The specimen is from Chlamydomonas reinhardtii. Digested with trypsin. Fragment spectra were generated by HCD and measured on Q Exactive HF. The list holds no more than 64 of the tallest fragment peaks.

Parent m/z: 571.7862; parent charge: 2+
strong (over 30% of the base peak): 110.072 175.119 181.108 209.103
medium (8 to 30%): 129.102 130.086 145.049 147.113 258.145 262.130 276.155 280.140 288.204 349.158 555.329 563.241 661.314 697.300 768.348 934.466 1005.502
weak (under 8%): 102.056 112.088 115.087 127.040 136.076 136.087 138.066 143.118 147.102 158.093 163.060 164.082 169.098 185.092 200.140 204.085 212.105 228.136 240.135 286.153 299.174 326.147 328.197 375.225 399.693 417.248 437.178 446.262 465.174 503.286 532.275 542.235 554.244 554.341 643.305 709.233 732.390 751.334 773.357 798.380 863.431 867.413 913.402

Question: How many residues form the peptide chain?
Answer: Number of residues: 11.

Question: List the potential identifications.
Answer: HAAMTQGAVEK
How sure: confident

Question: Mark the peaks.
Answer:
102.056	E immonium
110.072	H immonium
129.102	y1-H2O
130.086	y1-NH3
147.113	y1
181.108	a2
209.103	b2
228.136	internal GAV
258.145	y2-H2O
262.130	b3-H2O
276.155	y2
280.140	b3
349.158	b7 2+
375.225	y3
446.262	y4
503.286	y5
732.390	y7
768.348	b8
863.431	y8
867.413	b9
934.466	y9
1005.502	y10

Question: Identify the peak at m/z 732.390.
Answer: That peak, m/z 732.390, is y7: the last 7 residues (TQGAVEK), charge 1+.